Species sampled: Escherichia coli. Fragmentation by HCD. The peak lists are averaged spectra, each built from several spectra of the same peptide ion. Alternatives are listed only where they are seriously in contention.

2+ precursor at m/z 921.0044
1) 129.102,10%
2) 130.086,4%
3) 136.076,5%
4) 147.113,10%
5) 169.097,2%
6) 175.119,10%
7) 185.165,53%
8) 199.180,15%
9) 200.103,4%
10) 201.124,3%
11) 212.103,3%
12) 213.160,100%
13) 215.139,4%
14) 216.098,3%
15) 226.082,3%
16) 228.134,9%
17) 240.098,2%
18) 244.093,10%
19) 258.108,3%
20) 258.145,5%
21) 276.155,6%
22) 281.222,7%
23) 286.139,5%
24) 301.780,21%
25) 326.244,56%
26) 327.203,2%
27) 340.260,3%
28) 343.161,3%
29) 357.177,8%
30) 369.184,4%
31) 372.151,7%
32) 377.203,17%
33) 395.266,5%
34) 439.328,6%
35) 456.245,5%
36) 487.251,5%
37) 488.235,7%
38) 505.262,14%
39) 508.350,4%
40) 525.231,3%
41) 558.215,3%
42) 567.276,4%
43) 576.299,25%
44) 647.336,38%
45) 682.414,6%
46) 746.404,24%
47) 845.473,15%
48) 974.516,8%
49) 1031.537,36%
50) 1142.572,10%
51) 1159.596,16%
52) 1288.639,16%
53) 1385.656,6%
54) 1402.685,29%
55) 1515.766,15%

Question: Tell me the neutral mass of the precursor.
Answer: 1839.994 Da, where the mass equals 2 times (m/z − 1.00728).

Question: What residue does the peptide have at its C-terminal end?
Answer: Lysine [K].

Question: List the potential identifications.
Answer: VILLNEQGEVVAAQTEK 99%

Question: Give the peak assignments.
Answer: b2 (213.160), b3 (326.244), a2 (185.165), y6 (647.336), y10 (1031.537), y13 (1402.685), y5 (576.299), y7 (746.404), y3 (377.203), y12 (1288.639), y11 (1159.596), y8 (845.473), y14 (1515.766), y4 (505.262), y11-NH3 (1142.572), y1-H2O (129.102), NE internal (244.093), y1 (147.113), LN internal (228.134), LNE internal (357.177), y9 (974.516), y4-NH3 (488.235), NEQ internal (372.151), y13-NH3 (1385.656), b4 (439.328), b6 (682.414), y2 (276.155), y2-H2O (258.145), y4-H2O (487.251), GEV internal (286.139), y1-NH3 (130.086), AQ internal (200.103), NE-CO internal (216.098), ILL internal (340.260), EQ internal (258.108), NE-H2O internal (226.082), EQ-H2O internal (240.098)

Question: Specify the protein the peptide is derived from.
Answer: Xylulose kinase (xylB, P09099), residues 14 to 30.

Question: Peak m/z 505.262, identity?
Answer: m/z 505.262 is y4: the last 4 residues (QTEK), charge 1+.